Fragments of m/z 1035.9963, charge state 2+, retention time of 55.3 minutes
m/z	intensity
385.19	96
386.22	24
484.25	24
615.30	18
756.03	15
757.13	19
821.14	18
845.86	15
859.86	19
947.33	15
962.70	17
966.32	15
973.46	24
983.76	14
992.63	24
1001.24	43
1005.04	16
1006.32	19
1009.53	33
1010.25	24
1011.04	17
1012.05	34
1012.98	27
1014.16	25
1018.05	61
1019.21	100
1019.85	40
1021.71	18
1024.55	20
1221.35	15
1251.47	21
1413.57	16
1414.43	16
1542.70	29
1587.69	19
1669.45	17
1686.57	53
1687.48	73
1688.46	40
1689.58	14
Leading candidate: TQVTVEYYNDDGAMVPIR
Confidence: 90%
Other possibilities: none in contention
Mods: none
Theoretical neutral mass: 2069.9728 Da
Error: +2.5 ppm
Matched intensity: 29%
Order not shown by the fragments: T1-V5, Y7-N9, D10-A13, P16-R18
Annotated peaks:
385.19,y(3)
1686.57,b(15)
1542.70,y(13)
973.46,y(9)
386.22,y(3) 13C
484.25,y(4)
1587.69,b(14)
615.30,y(5)
1413.57,y(12)
1414.43,y(12) 13C
966.32,b(8)-H2O

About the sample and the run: Cleavage enzyme: trypsin. Precursors were fragmented using CID. Low-resolution MS/MS; allow 0.5 m/z on fragment masses.